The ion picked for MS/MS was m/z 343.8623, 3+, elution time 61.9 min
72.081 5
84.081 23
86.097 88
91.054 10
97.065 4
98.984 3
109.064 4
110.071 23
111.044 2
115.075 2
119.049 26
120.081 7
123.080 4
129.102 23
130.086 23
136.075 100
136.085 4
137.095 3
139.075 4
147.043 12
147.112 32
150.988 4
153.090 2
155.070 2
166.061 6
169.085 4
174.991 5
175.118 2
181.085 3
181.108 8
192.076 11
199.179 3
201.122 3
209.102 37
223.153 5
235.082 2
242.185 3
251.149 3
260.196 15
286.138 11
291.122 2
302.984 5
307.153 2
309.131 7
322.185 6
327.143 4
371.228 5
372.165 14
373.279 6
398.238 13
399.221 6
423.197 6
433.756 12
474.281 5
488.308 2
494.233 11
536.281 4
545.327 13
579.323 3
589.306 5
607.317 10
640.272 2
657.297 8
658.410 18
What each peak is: 84.08 -> imm. K-NH3 | 86.10 -> imm. L/I | 110.07 -> imm. H | 129.10 -> y1-H2O+ | 130.09 -> y1-NH3+ | 136.08 -> imm. Y | 147.11 -> y1+ | 181.11 -> int(AH-CO) | 209.10 -> int(AH) | 223.15 -> int(HI-CO) | 242.19 -> y2-H2O+ | 251.15 -> int(HI) | 260.20 -> y2+ | 286.14 -> int(IGD) | 322.19 -> int(AHI) | 372.17 -> b3+ | 373.28 -> y3+ | 398.24 -> y7++ | 399.22 -> int(IGDI) | 423.20 -> int(HIGD) | 433.76 -> y8++ | 488.31 -> y4+ | 545.33 -> y5+ | 657.30 -> b6+ | 658.41 -> y6+
Peptide matches: {"YAHIGDIIK": "99%"}
Chemical formula: C48H76N12O13
Calculated monoisotopic mass: 1028.5655 Da
Bonds covered: 8 of 8
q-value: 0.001
Stretches of unproven order: none

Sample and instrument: Sample conditions: organism: bacterioplankton community (unclassified bacteria); material: seawater, 0.2-3 µm filter fraction (free-living bacteria); setting: coastal North Sea, 1 m depth, spring phytoplankton bloom; time: sampling day 7; time of day: 9 pm (late); fraction: gel slice 19. Proteolytic enzyme: trypsin. Fragmentation: HCD; instrument: Q Exactive.